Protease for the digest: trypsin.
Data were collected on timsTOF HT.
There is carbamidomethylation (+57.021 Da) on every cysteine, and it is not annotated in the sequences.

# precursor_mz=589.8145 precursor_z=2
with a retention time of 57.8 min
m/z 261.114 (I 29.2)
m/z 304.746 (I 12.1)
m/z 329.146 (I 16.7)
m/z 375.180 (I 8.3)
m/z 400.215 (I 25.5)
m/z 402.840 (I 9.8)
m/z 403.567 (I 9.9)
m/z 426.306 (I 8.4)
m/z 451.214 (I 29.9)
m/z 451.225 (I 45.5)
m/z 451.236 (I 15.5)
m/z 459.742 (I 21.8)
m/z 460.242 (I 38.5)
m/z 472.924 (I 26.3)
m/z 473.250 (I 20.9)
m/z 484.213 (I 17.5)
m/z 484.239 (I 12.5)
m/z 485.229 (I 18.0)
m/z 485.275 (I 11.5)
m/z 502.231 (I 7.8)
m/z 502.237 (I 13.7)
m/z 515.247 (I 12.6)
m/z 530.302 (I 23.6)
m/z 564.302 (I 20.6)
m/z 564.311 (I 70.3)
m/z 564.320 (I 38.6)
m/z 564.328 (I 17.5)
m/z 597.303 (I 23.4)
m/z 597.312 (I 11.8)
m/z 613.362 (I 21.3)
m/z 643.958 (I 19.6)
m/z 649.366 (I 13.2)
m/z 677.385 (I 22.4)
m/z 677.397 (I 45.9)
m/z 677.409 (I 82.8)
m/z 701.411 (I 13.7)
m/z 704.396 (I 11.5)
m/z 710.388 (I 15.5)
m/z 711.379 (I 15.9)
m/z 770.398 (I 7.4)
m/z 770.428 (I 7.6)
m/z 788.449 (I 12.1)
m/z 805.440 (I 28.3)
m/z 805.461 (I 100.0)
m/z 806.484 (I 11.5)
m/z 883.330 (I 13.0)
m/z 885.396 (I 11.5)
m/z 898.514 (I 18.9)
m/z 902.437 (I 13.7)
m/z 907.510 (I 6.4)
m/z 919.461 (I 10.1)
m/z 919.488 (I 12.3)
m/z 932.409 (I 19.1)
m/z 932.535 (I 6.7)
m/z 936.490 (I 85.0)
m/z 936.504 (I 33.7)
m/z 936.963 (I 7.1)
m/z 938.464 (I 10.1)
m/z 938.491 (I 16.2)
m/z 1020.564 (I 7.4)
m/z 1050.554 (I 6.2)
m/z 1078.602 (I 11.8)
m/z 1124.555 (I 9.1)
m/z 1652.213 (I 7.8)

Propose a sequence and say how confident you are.
ELMQLLFER
Chance of being right: 99%

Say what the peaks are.
y3 (451.225) | y7-H2O^2+ (459.742) | y7-NH3^2+ (460.242) | b4-H2O (484.213) | b4 (502.231) | y4 (564.311) | b5-H2O (597.303) | y5 (677.397) | b6-H2O (710.388) | b6-NH3 (711.379) | y6 (805.461) | y7-NH3 (919.461) | y7 (936.504)